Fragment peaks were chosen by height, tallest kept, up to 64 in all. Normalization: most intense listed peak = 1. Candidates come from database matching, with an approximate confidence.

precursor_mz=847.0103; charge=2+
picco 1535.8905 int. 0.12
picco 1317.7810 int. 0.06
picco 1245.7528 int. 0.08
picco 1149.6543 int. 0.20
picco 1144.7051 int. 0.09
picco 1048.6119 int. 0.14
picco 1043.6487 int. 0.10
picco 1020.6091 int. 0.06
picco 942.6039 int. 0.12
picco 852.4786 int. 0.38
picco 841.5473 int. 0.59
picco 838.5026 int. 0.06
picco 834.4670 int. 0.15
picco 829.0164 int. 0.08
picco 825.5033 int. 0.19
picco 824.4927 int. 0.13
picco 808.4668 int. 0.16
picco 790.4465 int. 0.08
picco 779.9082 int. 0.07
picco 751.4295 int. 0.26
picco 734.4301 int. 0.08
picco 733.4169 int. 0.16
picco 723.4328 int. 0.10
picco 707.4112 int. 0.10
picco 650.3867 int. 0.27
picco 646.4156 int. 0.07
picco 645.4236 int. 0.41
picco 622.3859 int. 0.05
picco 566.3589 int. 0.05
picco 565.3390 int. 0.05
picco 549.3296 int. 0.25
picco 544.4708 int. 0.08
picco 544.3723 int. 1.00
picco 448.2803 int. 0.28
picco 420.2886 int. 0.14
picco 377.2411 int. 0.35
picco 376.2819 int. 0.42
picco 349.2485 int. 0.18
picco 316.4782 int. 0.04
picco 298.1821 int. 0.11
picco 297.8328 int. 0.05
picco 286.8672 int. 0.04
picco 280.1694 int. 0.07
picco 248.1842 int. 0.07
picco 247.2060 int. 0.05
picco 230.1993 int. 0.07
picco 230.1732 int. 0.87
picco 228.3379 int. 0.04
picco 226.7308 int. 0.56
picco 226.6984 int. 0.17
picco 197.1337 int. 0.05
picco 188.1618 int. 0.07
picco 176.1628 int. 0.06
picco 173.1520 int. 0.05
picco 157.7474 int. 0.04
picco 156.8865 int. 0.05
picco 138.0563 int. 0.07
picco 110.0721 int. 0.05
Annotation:
mz,ion
197.1337,int PV
230.1732,tag ion
280.1694,int TPV-H2O
298.1821,int TPV
349.2485,a1+
376.2819,y1+
377.2411,b1+
420.2886,a2+
448.2803,b2+
544.3723,y3+
549.3296,b3+
622.3859,a4+
645.4236,y4+
650.3867,b4+
723.4328,a5+
733.4169,b5-H2O+
734.4301,b5-H2O+ isotope
751.4295,b5+
824.4927,a6+
834.4670,b6-H2O+
838.5026,precursor-NH3++
841.5473,y6+
852.4786,b6+
942.6039,y7+
1020.6091,a8+
1043.6487,y8+
1048.6119,b8+
1144.7051,y9+
1149.6543,b9+
1245.7528,y10+
1317.7810,b11+
Leading candidate: [TMT6plex]-FATTTTPVTPAK[TMT6plex] (confidence 0.99)
PTMs: a TMT 6/10/11-plex tag on the N-terminus and a TMT 6/10/11-plex tag on K12
Formula: C72[13C]8H131N15[15N]2O22
Theoretical neutral mass: 1691.9864 Da
Error: +11.6 ppm
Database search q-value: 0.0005
Specificity: one end was not made by the enzyme
Residues the ladder does not order: P7-V8, P10-A11

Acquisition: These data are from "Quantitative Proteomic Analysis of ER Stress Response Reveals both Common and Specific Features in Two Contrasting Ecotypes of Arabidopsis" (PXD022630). Biological source: Arabidopsis thaliana. Sample details: material: whole seedlings. enzyme=trypsin. Run on Q Exactive, fragmented with HCD.